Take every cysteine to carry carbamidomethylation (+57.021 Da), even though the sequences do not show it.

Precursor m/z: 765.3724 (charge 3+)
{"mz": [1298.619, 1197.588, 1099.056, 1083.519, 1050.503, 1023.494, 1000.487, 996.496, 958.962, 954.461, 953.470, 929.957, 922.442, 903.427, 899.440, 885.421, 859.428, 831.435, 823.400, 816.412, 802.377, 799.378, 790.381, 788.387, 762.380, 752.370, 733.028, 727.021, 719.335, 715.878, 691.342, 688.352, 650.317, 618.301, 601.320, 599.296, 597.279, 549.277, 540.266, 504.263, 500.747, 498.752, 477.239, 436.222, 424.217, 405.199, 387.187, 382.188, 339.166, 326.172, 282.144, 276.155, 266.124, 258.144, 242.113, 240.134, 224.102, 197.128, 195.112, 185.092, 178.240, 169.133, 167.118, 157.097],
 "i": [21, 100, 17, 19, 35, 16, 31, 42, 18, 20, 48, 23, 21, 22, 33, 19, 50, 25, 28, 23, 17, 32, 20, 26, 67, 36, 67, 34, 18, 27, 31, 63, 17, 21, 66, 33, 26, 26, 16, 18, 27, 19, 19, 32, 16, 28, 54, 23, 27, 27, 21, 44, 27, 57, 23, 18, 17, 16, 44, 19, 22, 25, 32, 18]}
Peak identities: 276.155 [y2 +EK], 405.199 [y3 +E], 504.263 [y4 +V], 601.320 [y5 +P], 688.352 [y6 +S], 816.412 [y7 +Q], 953.470 [y8 +H], 477.239 [y8^2], 1197.588 [y10 +PF], 599.296 [y10^2], 1298.619 [y11 +T], 929.957 [y17^2], 1050.503 [y20^2 +PSG], 1099.056 [y21^2 +P], 733.028 [y21^3], 195.112 [b2 +PP], 436.222 [b5 +PSG], 788.387 [b9], 859.428 [b10 +A], 996.496 [b11 +H], 498.752 [b11^2], 549.277 [b12^2 +T], 258.144 [y2-H2O], 387.187 [y3-H2O], 799.378 [y7-NH3], 1083.519 [y9-NH3], 540.266 [b12-H2O^2], 167.118 [a2], 831.435 [a10], 157.097 [PS-CO internal], 169.133 [PV-CO internal], 185.092 [PS internal], 197.128 [PV internal], 224.102 [PSG-H2O internal], 242.113 [PSG internal], 266.124 [HQ internal], 282.144 [PPS internal], 326.172 [PVE internal], 339.166 [PPSG internal], 382.188 [PFH internal], 424.217 [PPSAA internal], 597.279 [PFHQS internal]
Leading candidate: PPPSGPPSAAHTPFHQSPVEEK
Estimated confidence: good
PTMs: none
Precursor mass error: -7.6 ppm
Observed mass: 2293.095 Da
Peptide ends: one end was not made by the enzyme
Stretches of unproven order: P3-G5, P6-A9, P13-F14, E21-K22

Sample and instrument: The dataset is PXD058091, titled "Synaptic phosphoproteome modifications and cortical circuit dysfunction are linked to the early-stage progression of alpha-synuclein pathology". Source organism: Mus musculus. The sample: strain: C57; material: sensorimotor cortex homogenate; treatment: alpha-synuclein preformed fibrils; time: 3 months post-injection; extract: phosphopeptide enrichment (PolyMAC). The proteins had been digested by trypsin. Run on Orbitrap Fusion Lumos, fragmented with HCD.